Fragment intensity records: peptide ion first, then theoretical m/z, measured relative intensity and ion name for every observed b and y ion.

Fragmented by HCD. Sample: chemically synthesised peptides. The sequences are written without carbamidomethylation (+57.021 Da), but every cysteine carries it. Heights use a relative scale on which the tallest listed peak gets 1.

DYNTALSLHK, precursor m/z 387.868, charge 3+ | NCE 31
Ion at 484.288, int. 1.000 = y4
Ion at 597.372, int. 0.832 = y5
Ion at 147.113, int. 0.540 = y1
Ion at 668.409, int. 0.431 = y6
Ion at 284.172, int. 0.285 = y2
Ion at 442.253, int. 0.230 = y8 2+
Ion at 299.190, int. 0.185 = y5 2+
Ion at 279.098, int. 0.151 = b2
Ion at 769.457, int. 0.120 = y7
Ion at 397.256, int. 0.100 = y3
Ion at 385.232, int. 0.096 = y7 2+
Ion at 494.188, int. 0.068 = b4
Ion at 393.140, int. 0.051 = b3
Ion at 883.500, int. 0.046 = y8
Ion at 242.648, int. 0.041 = y4 2+
Ion at 334.708, int. 0.031 = y6 2+
Ion at 565.225, int. 0.017 = b5

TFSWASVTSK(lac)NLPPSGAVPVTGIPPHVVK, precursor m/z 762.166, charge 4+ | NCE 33
Ion at 676.414, int. 1.000 = y6
Ion at 826.480, int. 0.905 = y17 2+
Ion at 1143.688, int. 0.494 = y11
Ion at 1282.673, int. 0.301 = b25 2+
Ion at 173.128, int. 0.283 = y3 2+
Ion at 147.113, int. 0.216 = y1
Ion at 249.123, int. 0.212 = b2
Ion at 947.567, int. 0.191 = y9
Ion at 338.711, int. 0.131 = y6 2+
Ion at 579.361, int. 0.089 = y5
Ion at 482.309, int. 0.067 = y4
Ion at 846.520, int. 0.058 = y8
Ion at 572.348, int. 0.055 = y11 2+
Ion at 336.155, int. 0.055 = b3

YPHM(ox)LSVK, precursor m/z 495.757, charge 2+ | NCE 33
Ion at 365.699, int. 1.000 = y6 2+
Ion at 414.226, int. 0.930 = y7 2+
Ion at 147.113, int. 0.520 = y1
Ion at 730.392, int. 0.428 = y6
Ion at 593.333, int. 0.251 = y5
Ion at 261.123, int. 0.197 = b2
Ion at 446.297, int. 0.163 = y4
Ion at 398.182, int. 0.122 = b3
Ion at 827.444, int. 0.117 = y7
Ion at 246.181, int. 0.117 = y2
Ion at 333.213, int. 0.086 = y3
Ion at 745.334, int. 0.025 = b6
Ion at 658.302, int. 0.020 = b5
Ion at 373.171, int. 0.020 = b6 2+

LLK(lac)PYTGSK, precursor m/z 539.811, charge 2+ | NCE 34
Ion at 652.330, int. 1.000 = y6
Ion at 852.446, int. 0.390 = y7
Ion at 392.214, int. 0.174 = y4
Ion at 426.727, int. 0.152 = y7 2+
Ion at 427.292, int. 0.145 = b3
Ion at 147.113, int. 0.100 = y1
Ion at 227.175, int. 0.098 = b2
Ion at 555.277, int. 0.089 = y5
Ion at 291.166, int. 0.055 = y3
Ion at 965.530, int. 0.049 = y8
Ion at 234.145, int. 0.032 = y2
Ion at 483.269, int. 0.022 = y8 2+

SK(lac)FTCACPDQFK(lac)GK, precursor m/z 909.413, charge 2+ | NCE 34
Ion at 891.457, int. 1.000 = y7
Ion at 288.155, int. 0.994 = b2
Ion at 147.113, int. 0.553 = y1
Ion at 404.250, int. 0.392 = y3
Ion at 204.134, int. 0.376 = y2
Ion at 551.319, int. 0.312 = y4
Ion at 435.224, int. 0.235 = b3
Ion at 679.377, int. 0.201 = y5

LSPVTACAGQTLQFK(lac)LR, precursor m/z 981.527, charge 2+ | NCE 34
Ion at 1162.658, int. 1.000 = y9
Ion at 1233.695, int. 0.796 = y10
Ion at 175.119, int. 0.742 = y1
Ion at 298.176, int. 0.609 = b3
Ion at 397.245, int. 0.476 = b4
Ion at 763.446, int. 0.386 = y5
Ion at 977.578, int. 0.363 = y7
Ion at 288.203, int. 0.345 = y2
Ion at 1105.636, int. 0.309 = y8
Ion at 876.530, int. 0.279 = y6
Ion at 201.123, int. 0.243 = b2
Ion at 635.388, int. 0.231 = y4
Ion at 488.319, int. 0.161 = y3